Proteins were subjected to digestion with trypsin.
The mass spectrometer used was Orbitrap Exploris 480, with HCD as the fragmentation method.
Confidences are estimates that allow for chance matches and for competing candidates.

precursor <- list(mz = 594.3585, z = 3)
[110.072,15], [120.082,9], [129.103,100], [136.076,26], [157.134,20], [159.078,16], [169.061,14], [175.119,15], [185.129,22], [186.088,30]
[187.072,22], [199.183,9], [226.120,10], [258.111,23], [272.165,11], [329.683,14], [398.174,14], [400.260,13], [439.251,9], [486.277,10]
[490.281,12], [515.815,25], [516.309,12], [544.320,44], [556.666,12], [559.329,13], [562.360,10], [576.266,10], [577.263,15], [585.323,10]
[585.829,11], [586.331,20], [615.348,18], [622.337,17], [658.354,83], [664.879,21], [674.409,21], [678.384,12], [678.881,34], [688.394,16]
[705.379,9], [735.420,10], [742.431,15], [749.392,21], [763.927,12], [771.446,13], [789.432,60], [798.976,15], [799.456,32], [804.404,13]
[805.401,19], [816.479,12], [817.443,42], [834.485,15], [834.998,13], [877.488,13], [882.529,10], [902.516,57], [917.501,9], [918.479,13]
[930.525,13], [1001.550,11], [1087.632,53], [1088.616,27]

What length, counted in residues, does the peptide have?
Number of residues: 15.

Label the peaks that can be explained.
{"658.354": "y5", "329.683": "y5^2", "771.446": "y6", "678.384": "y11^2", "742.431": "y12^2", "798.976": "y13^2", "834.485": "y14^2", "556.666": "y14^3", "185.129": "b2", "882.529": "b8", "562.360": "b10^2", "129.103": "y1-H2O", "157.134": "a2"}

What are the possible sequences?
IALKEVLDKLPEREK
Confidence: 99%
Competing matches: nothing close
Another precursor seems to contribute: GEALEEADLLK/2 at m/z 594.31, with b2 187.072, b3 258.111, y6 688.394, y8 930.525, y9 1001.550